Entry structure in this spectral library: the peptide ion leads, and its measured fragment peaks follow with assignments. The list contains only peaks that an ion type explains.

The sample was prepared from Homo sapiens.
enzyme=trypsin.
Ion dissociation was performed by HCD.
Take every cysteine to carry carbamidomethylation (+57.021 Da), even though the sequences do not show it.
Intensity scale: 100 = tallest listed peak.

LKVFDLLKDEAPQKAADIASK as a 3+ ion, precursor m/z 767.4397
101.07	6	Q immonium
120.08	14	F immonium
129.10	100	y1-H2O
130.09	5	y1-NH3
147.11	9	y1
185.13	5	internal-IA
226.12	6	internal-PQ
234.15	15	y2
242.19	32	b2
305.18	8	y3
341.26	19	b3
362.17	5	internal-VFD
418.27	18	y4
514.79	22	y10^2
550.31	15	y11^2
603.36	5	b5
614.83	8	y12^2
675.37	15	y7
687.05	9	y19^3
716.44	5	b6
729.75	7	y20^3
730.08	11	y20^3 iso1
736.39	14	y14^2
761.77	5	precursor-NH3^3
792.94	8	y15^2
803.47	9	y8
829.53	5	b7
849.48	10	y16^2
906.99	11	y17^2
907.49	15	y17^2 iso1
942.02	7	b17^2
942.52	9	b17^2 iso1
980.53	28	y18^2
1021.56	5	y19-NH3^2
1028.58	17	y10
1030.06	37	y19^2
1099.61	5	y11
1201.68	6	b10
1272.74	9	b11
1273.73	9	b11 iso1
1343.67	5	y13
Assignment confidence: 99%

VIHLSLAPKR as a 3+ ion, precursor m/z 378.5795
110.07	100	H immonium
173.13	10	internal-LS-CO
175.12	43	y1
185.13	9	internal-LA
185.17	67	a2
200.64	34	y3^2
201.12	7	internal-LS
213.16	8	b2
223.16	50	internal-IH-CO
226.16	10	internal-PK
236.16	8	y4^2
251.15	71	internal-IH
303.22	12	y2
307.86	52	y8^3
336.22	8	y6^2
338.18	9	internal-HLS
345.56	11	y9^3
350.22	16	b3
383.24	8	y3-NH3
392.76	15	y7^2
400.27	91	y3
451.27	15	internal-IHLS
452.28	11	y8-H2O^2
461.29	64	y8^2
463.31	10	b4
471.31	25	y4
517.83	7	y9^2
532.33	9	b5-H2O
550.34	15	b5
584.39	18	y5
645.41	7	b6-H2O
663.42	7	b6
671.42	86	y6
784.51	42	y7
Assignment confidence: 99%

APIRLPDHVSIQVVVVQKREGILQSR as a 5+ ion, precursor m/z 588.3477
110.07	11	H immonium
171.15	6	internal-VV-CO
173.13	11	internal-SI-CO
175.12	6	y1
199.14	3	internal-VV
201.12	6	internal-SI
329.18	5	internal-SIQ
428.25	3	internal-VSIQ
438.28	3	b4
438.59	6	y11^3
443.25	6	b12^3
450.76	28	b8^2
471.61	3	y12^3
491.28	3	b9-H2O^2
500.29	24	b9^2
503.29	5	y4
534.80	27	b10-H2O^2
543.81	26	b10^2
591.34	21	b11-H2O^2
599.34	5	y10-NH3^2
600.34	10	b11^2
607.85	26	y10^2
648.87	4	y11-NH3^2
655.36	5	b12-H2O^2
657.38	66	y11^2
664.37	67	b12^2
673.40	5	y6
698.41	11	y12-NH3^2
704.91	4	b13-H2O^2
705.40	10	b13-NH3^2
706.92	100	y12^2
713.91	32	b13^2
756.45	39	y13^2
763.45	20	b7
805.98	17	y14^2
870.01	5	y15^2
900.51	9	b8
970.08	4	y17^2
999.56	6	b9
Assignment confidence: 99%

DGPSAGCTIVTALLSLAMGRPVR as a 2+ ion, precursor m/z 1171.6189
175.12	10	y1
242.11	2	a3
313.15	2	internal-GPSA
339.13	2	b4-H2O
371.24	8	y3
410.17	4	b5-H2O
428.18	3	b5
467.19	2	b6-H2O
485.19	2	b6
567.33	1	y5-NH3
627.22	2	b7-H2O
692.91	2	y13^2
728.26	2	b8-H2O
742.43	2	y14^2
746.28	3	b8
769.42	2	y7-NH3
798.98	2	y15^2
841.35	3	b9-H2O
859.35	2	b9
882.49	2	y8-NH3
958.03	3	y18^2
958.43	2	b10
969.53	5	y9-NH3
986.55	3	y9
993.55	3	y19^2
1082.61	4	y10-NH3
1085.59	5	y21^2
1099.63	2	y10
1105.10	4	y22-H2O^2
1105.60	7	y22-NH3^2
1114.10	100	y22^2
1162.61	11	precursor-H2O^2
1195.69	4	y11-NH3
1212.72	2	y11
1266.73	3	y12-NH3
1283.76	3	y12
1367.78	8	y13-NH3
1384.80	6	y13
1466.85	7	y14-NH3
1483.87	5	y14
1579.92	3	y15-NH3
1596.96	2	y15
1680.97	3	y16-NH3
1697.99	2	y16
1858.04	2	y17
1898.03	3	y18-NH3
1915.07	2	y18
Assignment confidence: 99%